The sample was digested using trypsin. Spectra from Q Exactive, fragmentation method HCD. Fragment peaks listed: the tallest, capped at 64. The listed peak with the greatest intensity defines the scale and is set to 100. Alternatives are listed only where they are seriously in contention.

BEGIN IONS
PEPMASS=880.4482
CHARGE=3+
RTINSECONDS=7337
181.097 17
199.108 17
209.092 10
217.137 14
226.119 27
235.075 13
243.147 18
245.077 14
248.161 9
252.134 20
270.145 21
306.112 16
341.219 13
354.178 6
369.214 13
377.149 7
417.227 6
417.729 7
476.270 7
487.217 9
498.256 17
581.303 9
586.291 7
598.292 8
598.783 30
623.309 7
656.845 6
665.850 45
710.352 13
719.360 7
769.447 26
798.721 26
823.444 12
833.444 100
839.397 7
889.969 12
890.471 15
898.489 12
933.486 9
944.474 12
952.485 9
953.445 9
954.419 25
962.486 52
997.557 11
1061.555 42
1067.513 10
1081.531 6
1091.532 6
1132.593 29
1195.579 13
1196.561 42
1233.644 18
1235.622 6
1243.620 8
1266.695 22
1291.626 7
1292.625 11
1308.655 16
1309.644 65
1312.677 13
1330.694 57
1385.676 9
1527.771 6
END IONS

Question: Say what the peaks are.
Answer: y(7) = 833.444 | b(11) = 1309.644 | y(12) = 1330.694 | y(8) = 962.486 | y(12)++ = 665.850 | y(9) = 1061.555 | b(10) = 1196.561 | b(10)++ = 598.783 | y(10) = 1132.593 | b(2)-NH3 = 226.119 | y(7)-CH4SO = 769.447 | y(12)-CH4SO = 1266.695 | int PTA = 270.145 | int PTA-H2O = 252.134 | y(11) = 1233.644 | b(2) = 243.147 | int PT-H2O = 181.097 | int PTAVE = 498.256 | int PT = 199.108 | int ED = 245.077 | int PTAV = 369.214 | y(12)-H2O = 1312.677 | b(6) = 710.352 | y(8)-CH4SO = 898.489 | b(7) = 823.444 | y(8)-H2O = 944.474 | y(9)-CH4SO = 997.557 | b(11)-NH3 = 1292.625 | int PQQNL = 581.303 | b(8) = 952.485 | y(2) = 248.161 | b(11)-H2O = 1291.626 | y(6)-NH3 = 719.360 | y(5) = 623.309 | y(4) = 476.270 | int PLM[+15.9949]EV = 586.291 | y(7)++ isotope = 417.729 | int PQQ = 354.178 | y(12)-H2O++ = 656.845 | y(7)++ = 417.227 | b(9) = 1081.531

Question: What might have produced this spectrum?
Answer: NKPQQNLQ[+0.9840]EDLPTAVEPLM[+15.9949]EVTK
How sure: 98%
Could also be: none

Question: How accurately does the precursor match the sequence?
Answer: Computed m/z 880.4459, giving +2.6 ppm error.

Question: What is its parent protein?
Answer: PHD finger protein 3 (PHF3, Q92576), residues 1411 to 1433.

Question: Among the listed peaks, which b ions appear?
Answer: b2, b6, b7, b8, b9, b10 and b11.